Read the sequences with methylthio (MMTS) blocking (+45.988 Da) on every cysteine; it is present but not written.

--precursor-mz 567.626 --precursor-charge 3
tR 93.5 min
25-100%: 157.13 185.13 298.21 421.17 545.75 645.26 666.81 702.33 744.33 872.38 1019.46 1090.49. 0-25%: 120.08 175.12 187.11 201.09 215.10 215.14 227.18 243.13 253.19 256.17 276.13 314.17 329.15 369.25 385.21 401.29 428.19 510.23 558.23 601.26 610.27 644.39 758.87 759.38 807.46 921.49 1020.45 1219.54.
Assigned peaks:
mz,ion
175.12,y1 +R
421.17,y3 +PC
558.23,y4 +H
645.26,y5 +S
744.33,y6 +V
872.38,y7 +Q
1019.46,y8 +F
510.23,y8++
1090.49,y9 +A
545.75,y9++
1219.54,y10 +E
610.27,y10++
666.81,y11++ +L
702.33,y12++ +A
758.87,y13++ +L
185.13,b2 +AL
298.21,b3 +L
369.25,b4 +A
428.19,y7-NH3++
601.26,y10-H2O++
157.13,a2
187.11,internal-VS
201.09,internal-EA
215.14,internal-LE-CO
227.18,internal-LL
243.13,internal-LE
276.13,internal-FQ
314.17,internal-ALE
385.21,internal-ALEA
120.08,F immonium
Peptide: ALLALEAFQVSHPCR
ID confidence: 0.99
PTMs: only the fixed ones
Chemical formula: C75H121N21O20S2
Share of listed intensity explained: 87%
Backbone bonds with an ion: 12 of 14
Source protein: Maleylacetoacetate isomerase (Gstz1, P57113)
Protein positions: 192-206
Organism: Rattus norvegicus
Stretches of unproven order: A1-L2, P13-C14
Another precursor seems to contribute: DVNYGWLIR, 2+, precursor 568.30. Ions: b2 215.10, b3 329.15, y3 401.29, y5 644.39, y7 921.49

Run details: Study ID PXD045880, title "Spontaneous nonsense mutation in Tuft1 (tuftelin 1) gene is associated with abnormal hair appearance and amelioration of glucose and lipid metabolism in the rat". The sample material stems from Rattus norvegicus. enzyme=trypsin. Acquired on Orbitrap Exploris 480 with HCD.